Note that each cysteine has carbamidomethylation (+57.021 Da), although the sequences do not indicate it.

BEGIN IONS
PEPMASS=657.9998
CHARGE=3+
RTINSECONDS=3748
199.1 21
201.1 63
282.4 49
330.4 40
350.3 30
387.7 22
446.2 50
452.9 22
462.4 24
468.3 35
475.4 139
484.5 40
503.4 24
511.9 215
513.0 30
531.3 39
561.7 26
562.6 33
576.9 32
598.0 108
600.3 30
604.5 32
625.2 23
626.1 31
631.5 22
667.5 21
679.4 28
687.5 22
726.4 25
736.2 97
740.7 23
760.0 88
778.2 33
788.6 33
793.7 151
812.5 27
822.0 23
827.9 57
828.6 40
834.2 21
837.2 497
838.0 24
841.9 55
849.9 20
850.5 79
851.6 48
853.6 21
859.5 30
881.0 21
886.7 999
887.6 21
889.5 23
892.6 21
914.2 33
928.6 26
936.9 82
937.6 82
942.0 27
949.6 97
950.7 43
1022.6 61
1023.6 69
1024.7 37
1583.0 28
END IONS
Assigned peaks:
- y4, 475.4
- y7, 788.6
- y8^2+, 468.3
- y11^2+, 598.0
- y12^2+, 679.4
- y13^2+, 736.2
- y14^2+, 793.7
- y15^2+, 837.2
- y16^2+, 886.7
- y17^2+, 936.9
- b2, 201.1
- b7, 778.2
Peptide call: VTVSDLYAMGFEPSATRK
Conf.: 0.99
Elemental formula: C87H138N22O28S
Calculated monoisotopic mass: 1970.9772 Da
Intensity explained: 53%
Bonds covered: 10 of 17

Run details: Sampled organism(s): Sus scrofa domesticus. Cleavage enzyme: trypsin. Instrument: LTQ Orbitrap Velos; fragmentation: CID. The fragment scans are low resolution (about ±0.5 m/z).